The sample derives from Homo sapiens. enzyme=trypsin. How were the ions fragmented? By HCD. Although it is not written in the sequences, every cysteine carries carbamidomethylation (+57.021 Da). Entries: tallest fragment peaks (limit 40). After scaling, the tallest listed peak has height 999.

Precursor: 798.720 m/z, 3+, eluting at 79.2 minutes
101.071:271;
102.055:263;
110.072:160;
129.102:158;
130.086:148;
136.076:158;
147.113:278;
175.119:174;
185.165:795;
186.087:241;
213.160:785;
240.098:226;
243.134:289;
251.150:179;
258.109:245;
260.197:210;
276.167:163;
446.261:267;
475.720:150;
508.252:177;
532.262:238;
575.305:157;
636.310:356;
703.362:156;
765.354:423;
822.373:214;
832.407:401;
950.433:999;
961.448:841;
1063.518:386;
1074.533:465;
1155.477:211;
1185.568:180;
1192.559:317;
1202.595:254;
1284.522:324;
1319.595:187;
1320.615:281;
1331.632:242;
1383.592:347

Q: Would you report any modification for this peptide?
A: Modified: yes (deamidation on Q18).

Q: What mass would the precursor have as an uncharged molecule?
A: The value is 2393.138 Da, the product of (m/z − 1.00728) and 3.

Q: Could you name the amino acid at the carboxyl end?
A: Residue: lysine (K).

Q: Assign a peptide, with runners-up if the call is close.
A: HLEQQEGQLEQLEEQEGQ(+0.98)LK, high

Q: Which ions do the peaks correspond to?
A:
950.433 b8
961.448 y8
1074.533 y9
765.354 b6
832.407 y7
1063.518 b9
636.310 b5
1192.559 b10
243.134 internal LE
1320.615 b11
147.113 y1
101.071 Q immonium
446.261 y4
102.055 E immonium
1202.595 y10
258.109 internal EQ
1331.632 y11
186.087 internal GQ
532.262 b9^2+
240.098 internal EQ-H2O
822.373 b7
260.197 y2
1185.568 y10-NH3
251.150 b2
508.252 b4
110.072 H immonium
129.102 y1-H2O
575.305 y5
703.362 y6
475.720 b8^2+
130.086 y1-NH3

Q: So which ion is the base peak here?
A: At m/z 950.433: b8, corresponding to the first 8 residues (HLEQQEGQ), charge 1+.

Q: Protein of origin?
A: Involucrin (IVL, P07476), residues 325 to 344.